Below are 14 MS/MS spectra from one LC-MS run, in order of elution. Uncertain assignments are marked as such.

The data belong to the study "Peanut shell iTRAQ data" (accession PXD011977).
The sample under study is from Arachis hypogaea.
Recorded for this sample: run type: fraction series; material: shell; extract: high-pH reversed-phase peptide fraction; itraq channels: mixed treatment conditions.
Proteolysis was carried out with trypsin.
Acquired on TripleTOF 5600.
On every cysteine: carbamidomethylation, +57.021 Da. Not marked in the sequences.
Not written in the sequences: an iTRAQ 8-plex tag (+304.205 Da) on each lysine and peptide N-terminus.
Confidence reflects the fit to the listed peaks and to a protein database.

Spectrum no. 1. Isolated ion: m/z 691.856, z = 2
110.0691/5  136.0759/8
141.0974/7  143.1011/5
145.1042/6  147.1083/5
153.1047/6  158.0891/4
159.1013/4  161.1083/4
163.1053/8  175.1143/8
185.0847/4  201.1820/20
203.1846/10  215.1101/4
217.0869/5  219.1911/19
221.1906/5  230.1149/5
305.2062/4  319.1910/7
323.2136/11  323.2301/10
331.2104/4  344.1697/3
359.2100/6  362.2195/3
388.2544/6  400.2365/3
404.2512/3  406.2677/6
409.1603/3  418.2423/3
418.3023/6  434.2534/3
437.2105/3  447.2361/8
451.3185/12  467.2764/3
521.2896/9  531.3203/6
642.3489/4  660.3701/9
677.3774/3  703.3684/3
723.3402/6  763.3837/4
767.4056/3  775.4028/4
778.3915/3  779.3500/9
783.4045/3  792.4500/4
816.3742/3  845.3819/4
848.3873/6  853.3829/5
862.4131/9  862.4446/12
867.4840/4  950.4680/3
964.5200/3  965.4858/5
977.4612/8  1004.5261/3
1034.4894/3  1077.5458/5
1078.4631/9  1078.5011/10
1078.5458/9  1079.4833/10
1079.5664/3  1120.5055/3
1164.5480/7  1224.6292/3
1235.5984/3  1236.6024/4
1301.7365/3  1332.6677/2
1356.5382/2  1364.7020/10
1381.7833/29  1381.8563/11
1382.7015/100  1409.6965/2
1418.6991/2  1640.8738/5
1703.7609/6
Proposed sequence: TDSN[Deamidated]EISVGR [90%]
Assignments:
| m/z | ion |
|---|---|
| 862.4131 | y8 |
| 521.2896 | b2 |
| 660.3701 | y6 |
| 977.4612 | y9 |
| 723.3402 | b4 |
| 531.3203 | y5 |
| 406.2677 | b1 |
| 965.4858 | b6 |
| 215.1101 | y2-NH3 |
| 642.3489 | y6-H2O |
| 775.4028 | y7 |
| 331.2104 | y3 |
| 418.2423 | y4 |
| 1034.4894 | b7-H2O |
| 400.2365 | y4-H2O |

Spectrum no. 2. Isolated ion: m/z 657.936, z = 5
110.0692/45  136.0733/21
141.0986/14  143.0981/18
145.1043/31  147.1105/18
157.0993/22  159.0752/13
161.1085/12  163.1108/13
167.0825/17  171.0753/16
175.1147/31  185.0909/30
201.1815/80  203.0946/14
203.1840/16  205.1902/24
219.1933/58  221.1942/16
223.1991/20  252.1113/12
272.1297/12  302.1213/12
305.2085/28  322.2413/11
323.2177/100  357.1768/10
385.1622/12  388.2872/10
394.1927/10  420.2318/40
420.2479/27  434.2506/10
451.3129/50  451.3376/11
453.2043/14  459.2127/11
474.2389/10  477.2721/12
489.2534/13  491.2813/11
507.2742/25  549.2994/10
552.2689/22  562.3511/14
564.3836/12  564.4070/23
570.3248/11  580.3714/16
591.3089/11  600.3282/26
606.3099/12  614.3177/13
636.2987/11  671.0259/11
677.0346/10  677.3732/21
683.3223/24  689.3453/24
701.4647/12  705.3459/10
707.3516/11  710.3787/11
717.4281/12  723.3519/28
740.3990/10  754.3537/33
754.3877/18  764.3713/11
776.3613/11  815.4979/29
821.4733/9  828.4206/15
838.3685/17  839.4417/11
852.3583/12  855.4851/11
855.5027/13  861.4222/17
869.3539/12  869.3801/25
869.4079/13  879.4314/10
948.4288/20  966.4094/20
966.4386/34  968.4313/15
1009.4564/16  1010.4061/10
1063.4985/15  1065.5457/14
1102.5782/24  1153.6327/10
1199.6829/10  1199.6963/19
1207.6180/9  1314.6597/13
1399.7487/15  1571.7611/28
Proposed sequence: DSTDN[Deamidated]GDEKVESAEPSAEGGHLK [75%] / DSTDNGDEKVESAEPSAEGGHLK as its M+1 isotope [10%]
A deamidated peptide is hard to tell from a heavier isotope of the unmodified one.
Assignments under the best match:
| m/z | ion |
|---|---|
| 451.3129 | y1 |
| 110.0692 | imm H |
| 420.2318 | b1 |
| 815.4979 | y5 |
| 723.3519 | b4 |
| 1571.7611 | b9 |
| 600.3282 | y9(2+) |
| 507.2742 | b2 |
| 564.4070 | y2 |
| 677.3732 | internal DEK |
| 838.3685 | b5 |
| 1399.7487 | y11 |
| 489.2534 | b2-H2O |
| 701.4647 | y3 |
| 1010.4061 | b7 |
| 1199.6829 | y9 |
| 705.3459 | b4-H2O |

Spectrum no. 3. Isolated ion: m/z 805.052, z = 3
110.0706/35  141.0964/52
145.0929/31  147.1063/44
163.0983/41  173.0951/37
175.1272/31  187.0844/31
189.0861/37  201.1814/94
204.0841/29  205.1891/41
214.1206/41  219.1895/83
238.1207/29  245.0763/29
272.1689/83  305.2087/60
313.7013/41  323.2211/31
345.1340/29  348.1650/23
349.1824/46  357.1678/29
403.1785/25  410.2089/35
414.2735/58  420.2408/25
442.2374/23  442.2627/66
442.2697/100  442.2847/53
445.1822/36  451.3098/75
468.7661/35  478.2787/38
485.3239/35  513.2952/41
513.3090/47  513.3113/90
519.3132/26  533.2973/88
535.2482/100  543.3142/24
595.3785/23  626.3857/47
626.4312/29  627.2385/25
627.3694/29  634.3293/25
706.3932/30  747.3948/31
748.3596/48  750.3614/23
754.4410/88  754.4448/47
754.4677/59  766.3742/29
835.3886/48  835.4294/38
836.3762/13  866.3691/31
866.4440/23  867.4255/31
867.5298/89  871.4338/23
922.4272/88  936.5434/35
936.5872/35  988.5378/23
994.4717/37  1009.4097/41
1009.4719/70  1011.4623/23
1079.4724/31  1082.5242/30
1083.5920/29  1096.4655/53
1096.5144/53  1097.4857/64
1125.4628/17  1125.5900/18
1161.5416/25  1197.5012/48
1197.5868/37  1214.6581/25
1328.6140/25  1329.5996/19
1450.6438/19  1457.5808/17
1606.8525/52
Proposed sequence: HALQISEMTSSSSN[Deamidated]VGESSR as its M+1 isotope [35%]
Assignments:
| m/z | ion |
|---|---|
| 442.2697 | b1 |
| 535.2482 | y5 |
| 867.5298 | b5 |
| 533.2973 | b7-H2O(2+) |
| 442.2627 | internal LQIS |
| 1097.4857 | y11 |
| 414.2735 | a1 |
| 513.3090 | b2 |
| 626.3857 | b3 |
| 754.4448 | b4 |
| 349.1824 | y3 |
| 313.7013 | b3(2+) |
| 110.0706 | imm H |
| 936.5434 | b6-H2O |
| 1079.4724 | y11-H2O |
| 1083.5920 | b7 |
| 1214.6581 | b8 |
| 836.3762 | y8 |

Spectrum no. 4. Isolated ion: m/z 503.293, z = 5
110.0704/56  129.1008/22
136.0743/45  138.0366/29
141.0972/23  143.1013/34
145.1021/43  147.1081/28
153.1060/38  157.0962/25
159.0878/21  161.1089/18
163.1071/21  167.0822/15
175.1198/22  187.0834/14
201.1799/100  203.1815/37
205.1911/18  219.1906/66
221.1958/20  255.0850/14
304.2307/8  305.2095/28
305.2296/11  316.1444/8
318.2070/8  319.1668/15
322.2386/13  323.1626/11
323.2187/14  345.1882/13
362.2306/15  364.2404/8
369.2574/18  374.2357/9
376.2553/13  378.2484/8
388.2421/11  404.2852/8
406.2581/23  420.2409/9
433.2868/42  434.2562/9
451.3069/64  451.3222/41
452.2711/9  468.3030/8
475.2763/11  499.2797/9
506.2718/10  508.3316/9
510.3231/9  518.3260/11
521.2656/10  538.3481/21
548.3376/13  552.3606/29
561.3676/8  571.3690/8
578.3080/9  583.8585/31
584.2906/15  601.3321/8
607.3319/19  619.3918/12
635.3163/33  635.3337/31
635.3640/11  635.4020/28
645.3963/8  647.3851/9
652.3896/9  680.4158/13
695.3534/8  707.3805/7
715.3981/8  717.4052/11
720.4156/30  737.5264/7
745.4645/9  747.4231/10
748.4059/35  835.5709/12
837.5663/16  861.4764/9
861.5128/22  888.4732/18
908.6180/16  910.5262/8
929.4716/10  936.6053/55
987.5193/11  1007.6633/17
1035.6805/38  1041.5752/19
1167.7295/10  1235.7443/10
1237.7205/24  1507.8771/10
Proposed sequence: no confident match

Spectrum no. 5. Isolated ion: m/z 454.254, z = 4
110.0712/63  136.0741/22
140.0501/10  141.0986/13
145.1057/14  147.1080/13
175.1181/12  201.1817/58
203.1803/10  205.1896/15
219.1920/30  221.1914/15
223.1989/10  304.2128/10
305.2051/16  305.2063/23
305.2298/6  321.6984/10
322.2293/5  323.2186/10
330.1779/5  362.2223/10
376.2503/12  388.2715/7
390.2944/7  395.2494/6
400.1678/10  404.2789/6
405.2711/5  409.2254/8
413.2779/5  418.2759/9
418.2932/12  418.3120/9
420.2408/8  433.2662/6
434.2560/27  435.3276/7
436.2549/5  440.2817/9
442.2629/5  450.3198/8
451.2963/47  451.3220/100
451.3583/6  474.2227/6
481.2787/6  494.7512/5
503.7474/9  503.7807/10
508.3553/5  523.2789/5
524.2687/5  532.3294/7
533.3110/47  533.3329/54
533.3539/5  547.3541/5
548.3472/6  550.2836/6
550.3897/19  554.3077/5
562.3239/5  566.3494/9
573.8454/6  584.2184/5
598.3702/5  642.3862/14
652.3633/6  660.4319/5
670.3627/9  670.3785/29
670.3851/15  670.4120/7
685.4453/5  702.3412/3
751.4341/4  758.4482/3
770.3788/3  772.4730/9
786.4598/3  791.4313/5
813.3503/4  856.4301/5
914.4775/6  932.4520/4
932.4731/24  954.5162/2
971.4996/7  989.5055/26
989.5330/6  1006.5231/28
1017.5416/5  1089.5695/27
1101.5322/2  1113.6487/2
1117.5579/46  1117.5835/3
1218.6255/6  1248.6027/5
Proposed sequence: LN[Deamidated]HFDGQFVK [99%]
Assignments:
| m/z | ion |
|---|---|
| 451.3220 | y1 |
| 110.0712 | imm H |
| 533.3329 | b2 |
| 1117.5579 | b7 |
| 1089.5695 | a7 |
| 989.5055 | b6 |
| 932.4731 | b5 |
| 550.3897 | y2 |
| 670.3851 | b3 |
| 642.3862 | a3 |
| 418.2932 | b1 |
| 409.2254 | b4(2+) |
| 971.4996 | b6-H2O |
| 390.2944 | a1 |
| 914.4775 | b5-H2O |
| 433.2662 | y5-NH3(2+) |
| 550.2836 | b7-H2O(2+) |
| 652.3633 | b3-H2O |
| 533.3539 | y2-NH3 |

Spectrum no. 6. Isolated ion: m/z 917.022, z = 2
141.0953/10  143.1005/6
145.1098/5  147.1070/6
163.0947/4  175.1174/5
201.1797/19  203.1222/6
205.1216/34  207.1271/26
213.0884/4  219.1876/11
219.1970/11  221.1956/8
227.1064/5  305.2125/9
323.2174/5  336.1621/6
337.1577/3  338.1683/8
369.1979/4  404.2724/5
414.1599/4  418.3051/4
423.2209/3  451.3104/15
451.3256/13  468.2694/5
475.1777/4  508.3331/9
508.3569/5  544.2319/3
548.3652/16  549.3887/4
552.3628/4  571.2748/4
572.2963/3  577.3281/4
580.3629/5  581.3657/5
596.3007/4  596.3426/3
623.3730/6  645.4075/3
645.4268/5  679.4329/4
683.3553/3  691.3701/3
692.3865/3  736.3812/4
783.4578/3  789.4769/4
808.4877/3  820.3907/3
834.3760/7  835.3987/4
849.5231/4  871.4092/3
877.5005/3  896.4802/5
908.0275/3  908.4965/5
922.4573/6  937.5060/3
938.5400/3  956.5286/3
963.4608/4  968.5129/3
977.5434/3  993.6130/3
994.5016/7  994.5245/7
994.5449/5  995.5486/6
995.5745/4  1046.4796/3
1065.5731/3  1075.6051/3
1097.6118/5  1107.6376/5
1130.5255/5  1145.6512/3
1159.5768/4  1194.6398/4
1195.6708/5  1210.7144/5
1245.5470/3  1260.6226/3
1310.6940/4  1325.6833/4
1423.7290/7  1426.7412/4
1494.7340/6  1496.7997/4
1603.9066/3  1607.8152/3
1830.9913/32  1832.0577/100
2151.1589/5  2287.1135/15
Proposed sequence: YQSTSLLLN[Deamidated]GK [60%]
Assignments:
| m/z | ion |
|---|---|
| 451.3256 | y1 |
| 508.3331 | y2 |
| 305.2125 | cleaved tag |
| 623.3730 | y3 |
| 468.2694 | b1 |
| 1210.7144 | b8 |
| 1097.6118 | b7 |
| 849.5231 | y5 |
| 596.3426 | b2 |
| 908.0275 | precursor-H2O(2+) |
| 683.3553 | b3 |

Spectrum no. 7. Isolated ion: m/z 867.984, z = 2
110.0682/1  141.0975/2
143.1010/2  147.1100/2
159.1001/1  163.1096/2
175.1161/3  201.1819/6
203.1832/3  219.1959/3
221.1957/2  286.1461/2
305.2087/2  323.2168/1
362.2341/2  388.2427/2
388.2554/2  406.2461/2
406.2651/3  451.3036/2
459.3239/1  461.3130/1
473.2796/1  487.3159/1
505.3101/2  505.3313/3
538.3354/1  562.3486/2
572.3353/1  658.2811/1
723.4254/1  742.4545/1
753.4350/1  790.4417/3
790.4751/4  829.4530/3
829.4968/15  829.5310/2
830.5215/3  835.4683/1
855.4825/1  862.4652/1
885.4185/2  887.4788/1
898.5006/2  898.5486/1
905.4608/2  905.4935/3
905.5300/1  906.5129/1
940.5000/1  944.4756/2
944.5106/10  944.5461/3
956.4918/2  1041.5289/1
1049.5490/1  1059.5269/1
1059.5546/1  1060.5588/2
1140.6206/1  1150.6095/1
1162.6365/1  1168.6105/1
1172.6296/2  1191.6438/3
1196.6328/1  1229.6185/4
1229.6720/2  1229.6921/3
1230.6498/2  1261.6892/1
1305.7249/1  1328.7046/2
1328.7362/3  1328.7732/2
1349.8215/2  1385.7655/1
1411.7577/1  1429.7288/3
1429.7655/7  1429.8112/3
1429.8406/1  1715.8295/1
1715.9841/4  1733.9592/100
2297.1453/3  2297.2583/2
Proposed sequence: TVGLDN[Deamidated]SGLVGLQR as its M+1 isotope [70%]
Assignments:
| m/z | ion |
|---|---|
| 829.4968 | y8 |
| 944.5106 | y9 |
| 790.4751 | b5 |
| 406.2651 | b1 |
| 505.3313 | b2 |
| 905.4935 | b6 |
| 175.1161 | y1 |
| 1229.6720 | y12 |
| 406.2461 | y8-H2O(2+) |
| 1060.5588 | y10 isotope |
| 1328.7046 | y13 |
| 562.3486 | b3 |
| 286.1461 | y2-NH3 |
| 1172.6296 | y11 |
| 1041.5289 | y10-H2O |
| 1059.5546 | y10 |
| 487.3159 | b2-H2O |
| 742.4545 | y7 |
| 1261.6892 | b10 |
| 1049.5490 | b8 |
| 473.2796 | y4 |
| 887.4788 | b6-H2O |
| 1162.6365 | b9 |

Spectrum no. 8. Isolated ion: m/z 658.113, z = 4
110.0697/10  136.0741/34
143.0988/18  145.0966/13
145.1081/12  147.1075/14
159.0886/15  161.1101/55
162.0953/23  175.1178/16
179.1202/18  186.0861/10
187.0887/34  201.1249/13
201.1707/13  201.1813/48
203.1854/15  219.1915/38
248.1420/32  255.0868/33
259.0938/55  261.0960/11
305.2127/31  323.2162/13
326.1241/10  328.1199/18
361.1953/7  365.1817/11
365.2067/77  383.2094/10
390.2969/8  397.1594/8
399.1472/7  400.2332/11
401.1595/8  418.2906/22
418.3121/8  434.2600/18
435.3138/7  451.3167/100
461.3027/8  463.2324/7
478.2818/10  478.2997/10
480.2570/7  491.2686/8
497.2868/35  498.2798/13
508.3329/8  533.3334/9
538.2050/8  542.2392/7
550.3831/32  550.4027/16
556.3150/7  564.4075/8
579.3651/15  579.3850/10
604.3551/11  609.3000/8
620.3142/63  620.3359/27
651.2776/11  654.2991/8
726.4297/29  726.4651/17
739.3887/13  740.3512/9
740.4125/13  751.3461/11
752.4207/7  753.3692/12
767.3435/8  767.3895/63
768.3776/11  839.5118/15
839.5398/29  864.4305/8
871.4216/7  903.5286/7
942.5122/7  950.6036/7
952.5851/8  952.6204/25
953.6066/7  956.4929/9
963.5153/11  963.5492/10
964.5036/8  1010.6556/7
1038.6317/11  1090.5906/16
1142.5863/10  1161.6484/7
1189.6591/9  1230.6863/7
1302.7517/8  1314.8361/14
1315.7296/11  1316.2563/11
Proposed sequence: EADFPVGQDQSSLSLSLVK as its M+1 isotope [85%]
Assignments:
| m/z | ion |
|---|---|
| 451.3167 | y1 |
| 620.3142 | b3 |
| 767.3895 | b4 |
| 550.3831 | y2 |
| 305.2127 | cleaved tag |
| 434.2600 | b1 |
| 739.3887 | a4 |
| 963.5153 | b6 |
| 864.4305 | b5 |
| 950.6036 | y6 |

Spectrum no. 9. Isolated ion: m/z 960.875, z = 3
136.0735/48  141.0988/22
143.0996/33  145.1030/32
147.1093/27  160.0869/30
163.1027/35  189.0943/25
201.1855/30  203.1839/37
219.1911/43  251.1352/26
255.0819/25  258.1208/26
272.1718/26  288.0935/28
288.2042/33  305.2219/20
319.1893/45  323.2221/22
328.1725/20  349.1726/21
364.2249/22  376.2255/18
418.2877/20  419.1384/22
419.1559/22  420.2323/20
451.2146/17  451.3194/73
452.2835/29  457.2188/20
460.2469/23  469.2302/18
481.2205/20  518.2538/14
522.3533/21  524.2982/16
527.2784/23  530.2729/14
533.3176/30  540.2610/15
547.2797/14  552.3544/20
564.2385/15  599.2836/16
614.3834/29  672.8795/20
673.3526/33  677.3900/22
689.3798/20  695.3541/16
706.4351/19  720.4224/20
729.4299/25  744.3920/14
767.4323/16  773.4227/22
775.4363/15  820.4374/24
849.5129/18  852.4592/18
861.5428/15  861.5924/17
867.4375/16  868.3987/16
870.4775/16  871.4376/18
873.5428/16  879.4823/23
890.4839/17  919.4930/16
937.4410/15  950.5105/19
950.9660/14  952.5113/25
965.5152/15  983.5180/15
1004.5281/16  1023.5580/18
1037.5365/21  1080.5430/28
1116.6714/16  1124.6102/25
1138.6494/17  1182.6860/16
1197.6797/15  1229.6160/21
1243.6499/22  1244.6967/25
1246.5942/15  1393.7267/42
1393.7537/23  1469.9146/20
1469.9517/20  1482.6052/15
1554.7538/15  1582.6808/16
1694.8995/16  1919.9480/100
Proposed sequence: RTDVLSAWSGIRPLAMDPSAK as its M+1 isotope [50%]
Assignments:
| m/z | ion |
|---|---|
| 451.3194 | y1 |
| 952.5113 | y6 |
| 677.3900 | b3 |
| 773.4227 | y19(3+) |
| 522.3533 | y2 |
| 689.3798 | b10(2+) |
| 706.4351 | y4 |
| 1023.5580 | y7 |
| 524.2982 | b7(2+) |

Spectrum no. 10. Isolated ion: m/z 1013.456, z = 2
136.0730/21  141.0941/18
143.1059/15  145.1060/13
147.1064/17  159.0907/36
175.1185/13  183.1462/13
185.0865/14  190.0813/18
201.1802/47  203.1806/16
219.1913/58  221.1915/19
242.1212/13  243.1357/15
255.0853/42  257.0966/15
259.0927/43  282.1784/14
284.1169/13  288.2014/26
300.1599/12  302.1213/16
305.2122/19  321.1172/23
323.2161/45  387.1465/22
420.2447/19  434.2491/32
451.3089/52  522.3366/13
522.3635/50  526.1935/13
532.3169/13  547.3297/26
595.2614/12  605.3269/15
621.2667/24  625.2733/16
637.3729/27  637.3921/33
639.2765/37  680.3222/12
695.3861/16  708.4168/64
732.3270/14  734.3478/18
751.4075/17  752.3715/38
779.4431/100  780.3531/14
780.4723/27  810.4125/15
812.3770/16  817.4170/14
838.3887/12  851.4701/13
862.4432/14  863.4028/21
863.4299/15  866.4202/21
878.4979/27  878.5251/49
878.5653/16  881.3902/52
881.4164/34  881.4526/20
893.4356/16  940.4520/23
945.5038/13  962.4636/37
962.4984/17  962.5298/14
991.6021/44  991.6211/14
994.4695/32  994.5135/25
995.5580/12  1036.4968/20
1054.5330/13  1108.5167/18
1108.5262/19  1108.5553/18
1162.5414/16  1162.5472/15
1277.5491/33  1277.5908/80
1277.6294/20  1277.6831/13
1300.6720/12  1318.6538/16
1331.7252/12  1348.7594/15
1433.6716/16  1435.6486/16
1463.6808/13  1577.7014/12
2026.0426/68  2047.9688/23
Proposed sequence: DGQEEVAEDWLEMGN [85%]
Assignments:
| m/z | ion |
|---|---|
| 1277.5908 | b9 |
| 962.4636 | b6 |
| 159.0907 | imm W |
| 321.1172 | y3 |
| 863.4028 | b5 |
| 305.2122 | cleaved tag |
| 420.2447 | b1 |
| 190.0813 | y2 |
| 734.3478 | b4 |
| 1162.5472 | b8 |
| 605.3269 | b3 |
| 1463.6808 | b10 |

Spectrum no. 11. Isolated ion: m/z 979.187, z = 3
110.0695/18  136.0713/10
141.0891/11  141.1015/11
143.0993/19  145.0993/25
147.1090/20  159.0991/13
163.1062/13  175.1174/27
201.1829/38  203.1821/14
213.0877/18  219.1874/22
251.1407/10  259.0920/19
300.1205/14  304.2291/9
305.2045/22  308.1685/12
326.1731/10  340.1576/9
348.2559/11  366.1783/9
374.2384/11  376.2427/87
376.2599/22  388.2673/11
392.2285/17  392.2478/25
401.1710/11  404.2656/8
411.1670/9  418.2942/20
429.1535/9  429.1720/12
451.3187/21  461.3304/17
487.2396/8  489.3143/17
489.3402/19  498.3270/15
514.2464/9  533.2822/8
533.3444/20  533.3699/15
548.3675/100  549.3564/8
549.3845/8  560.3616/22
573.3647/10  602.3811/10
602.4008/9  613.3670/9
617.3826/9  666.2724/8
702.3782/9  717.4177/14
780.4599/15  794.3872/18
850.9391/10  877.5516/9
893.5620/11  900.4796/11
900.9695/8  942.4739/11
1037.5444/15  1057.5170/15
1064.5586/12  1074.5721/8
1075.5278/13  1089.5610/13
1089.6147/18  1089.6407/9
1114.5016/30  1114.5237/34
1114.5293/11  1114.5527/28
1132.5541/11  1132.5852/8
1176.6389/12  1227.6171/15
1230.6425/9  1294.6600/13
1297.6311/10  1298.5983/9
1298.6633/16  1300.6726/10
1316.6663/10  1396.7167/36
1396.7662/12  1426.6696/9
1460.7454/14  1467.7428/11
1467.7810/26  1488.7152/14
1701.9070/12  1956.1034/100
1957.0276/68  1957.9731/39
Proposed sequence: SPN[Ammonia-loss]DIGADGIAFFIAAPDSQIPK [35%]
Assignments:
| m/z | ion |
|---|---|
| 548.3675 | y2 |
| 392.2478 | b1 |
| 451.3187 | y1 |
| 1298.6633 | b11 |
| 1227.6171 | b10 |
| 1057.5170 | b8 |
| 942.4739 | b7 |
| 1114.5293 | b9 |

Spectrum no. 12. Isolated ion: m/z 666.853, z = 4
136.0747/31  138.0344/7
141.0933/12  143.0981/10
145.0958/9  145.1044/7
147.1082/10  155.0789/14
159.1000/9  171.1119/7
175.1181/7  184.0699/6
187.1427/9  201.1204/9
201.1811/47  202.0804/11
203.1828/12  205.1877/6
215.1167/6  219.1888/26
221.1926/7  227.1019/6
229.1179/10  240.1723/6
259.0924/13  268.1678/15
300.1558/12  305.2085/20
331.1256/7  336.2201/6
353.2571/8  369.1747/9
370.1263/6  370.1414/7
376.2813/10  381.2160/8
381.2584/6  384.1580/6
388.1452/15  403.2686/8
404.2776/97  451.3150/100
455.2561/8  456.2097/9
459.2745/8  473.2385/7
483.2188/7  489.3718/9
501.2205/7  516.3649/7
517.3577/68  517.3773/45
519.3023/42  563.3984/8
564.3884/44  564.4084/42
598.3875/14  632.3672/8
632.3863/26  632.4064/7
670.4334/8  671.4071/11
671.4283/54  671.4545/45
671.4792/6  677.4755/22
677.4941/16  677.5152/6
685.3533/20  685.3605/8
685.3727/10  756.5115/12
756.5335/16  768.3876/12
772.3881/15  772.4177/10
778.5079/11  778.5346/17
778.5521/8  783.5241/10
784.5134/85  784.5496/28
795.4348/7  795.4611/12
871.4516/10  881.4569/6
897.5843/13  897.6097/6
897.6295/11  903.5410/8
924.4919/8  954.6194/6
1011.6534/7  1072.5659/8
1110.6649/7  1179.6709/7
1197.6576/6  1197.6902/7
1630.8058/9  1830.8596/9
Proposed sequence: VDLYEN[Deamidated]GTIAIVEAVSPELGNR [85%]
Assignments:
| m/z | ion |
|---|---|
| 404.2776 | b1 |
| 519.3023 | b2 |
| 136.0747 | imm Y |
| 632.3863 | b3 |
| 305.2085 | cleaved tag |
| 772.3881 | y7 |
| 795.4611 | b4 |
| 871.4516 | y8 |
| 376.2813 | a1 |
| 685.3605 | y6 |
| 924.4919 | b5 |
| 175.1181 | y1 |

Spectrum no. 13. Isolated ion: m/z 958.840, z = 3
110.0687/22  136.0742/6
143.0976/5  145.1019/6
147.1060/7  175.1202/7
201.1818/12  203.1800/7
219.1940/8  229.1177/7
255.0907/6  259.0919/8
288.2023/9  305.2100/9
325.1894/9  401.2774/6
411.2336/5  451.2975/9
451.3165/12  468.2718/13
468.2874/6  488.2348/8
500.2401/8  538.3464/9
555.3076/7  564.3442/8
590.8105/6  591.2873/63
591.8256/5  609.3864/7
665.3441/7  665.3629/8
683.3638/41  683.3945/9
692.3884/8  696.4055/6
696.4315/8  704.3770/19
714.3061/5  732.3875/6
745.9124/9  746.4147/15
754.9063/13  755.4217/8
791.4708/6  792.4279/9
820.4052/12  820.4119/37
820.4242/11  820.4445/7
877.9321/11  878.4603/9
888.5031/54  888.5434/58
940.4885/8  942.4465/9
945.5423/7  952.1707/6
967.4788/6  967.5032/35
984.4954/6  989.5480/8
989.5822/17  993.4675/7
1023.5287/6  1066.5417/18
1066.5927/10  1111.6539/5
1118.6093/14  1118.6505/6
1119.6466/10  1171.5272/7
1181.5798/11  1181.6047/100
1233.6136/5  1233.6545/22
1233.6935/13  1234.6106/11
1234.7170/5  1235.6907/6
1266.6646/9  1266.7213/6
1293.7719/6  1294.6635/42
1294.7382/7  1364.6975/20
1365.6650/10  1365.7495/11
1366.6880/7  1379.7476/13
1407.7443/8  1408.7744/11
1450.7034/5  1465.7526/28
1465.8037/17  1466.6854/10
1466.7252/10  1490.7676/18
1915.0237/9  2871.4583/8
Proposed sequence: YSQHFVDLLTMDETPVQYLLR as its M+2 isotope [99%]
Assignments:
| m/z | ion |
|---|---|
| 591.2873 | b7(2+) |
| 888.5434 | y7 |
| 1294.6635 | b8 |
| 683.3638 | b3 |
| 967.5032 | b5 |
| 1465.7526 | y12 |
| 1233.6545 | y10 |
| 110.0687 | imm H |
| 1364.6975 | y11 |
| 704.3770 | b9(2+) |
| 1490.7676 | b10-H2O |
| 1066.5417 | b6 |
| 989.5822 | y8 |
| 746.4147 | b10-H2O(2+) isotope |
| 1118.6093 | y9 |
| 1379.7476 | a9 |
| 754.9063 | b10(2+) |
| 468.2718 | b1 |
| 877.9321 | b12(2+) |
| 1181.5798 | b7 |
| 820.4242 | b4 |
| 745.9124 | b10-H2O(2+) |
| 942.4465 | b13(2+) |
| 305.2100 | cleaved tag |
| 1266.6646 | a8 |
| 288.2023 | y2 |
| 792.4279 | a4 |
| 1407.7443 | b9 |
| 564.3442 | y4 |
| 665.3629 | b3-H2O |
| 555.3076 | b2 |
| 175.1202 | y1 |
| 229.1177 | internal DL |
| 401.2774 | y3 |
| 791.4708 | y6 |
| 952.1707 | precursor-H2O(3+) |
| 136.0742 | imm Y |

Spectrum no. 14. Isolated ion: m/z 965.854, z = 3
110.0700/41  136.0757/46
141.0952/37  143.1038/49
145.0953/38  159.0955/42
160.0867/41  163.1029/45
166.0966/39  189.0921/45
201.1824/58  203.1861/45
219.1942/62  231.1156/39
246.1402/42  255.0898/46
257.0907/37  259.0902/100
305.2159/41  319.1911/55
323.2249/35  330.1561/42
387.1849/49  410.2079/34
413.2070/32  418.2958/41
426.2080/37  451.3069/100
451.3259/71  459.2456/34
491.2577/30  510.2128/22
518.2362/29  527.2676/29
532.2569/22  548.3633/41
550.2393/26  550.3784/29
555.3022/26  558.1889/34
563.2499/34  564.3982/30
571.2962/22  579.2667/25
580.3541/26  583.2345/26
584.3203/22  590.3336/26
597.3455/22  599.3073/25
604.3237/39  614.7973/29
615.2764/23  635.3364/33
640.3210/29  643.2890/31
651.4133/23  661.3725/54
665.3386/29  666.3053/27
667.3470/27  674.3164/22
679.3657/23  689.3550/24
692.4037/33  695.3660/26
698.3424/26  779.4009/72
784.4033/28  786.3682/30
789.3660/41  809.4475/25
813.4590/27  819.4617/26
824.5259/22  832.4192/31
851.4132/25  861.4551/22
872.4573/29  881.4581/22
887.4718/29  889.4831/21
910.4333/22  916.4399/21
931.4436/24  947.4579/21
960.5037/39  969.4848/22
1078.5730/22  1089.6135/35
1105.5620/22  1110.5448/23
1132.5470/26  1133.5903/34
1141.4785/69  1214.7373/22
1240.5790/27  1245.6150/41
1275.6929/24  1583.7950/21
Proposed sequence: unidentified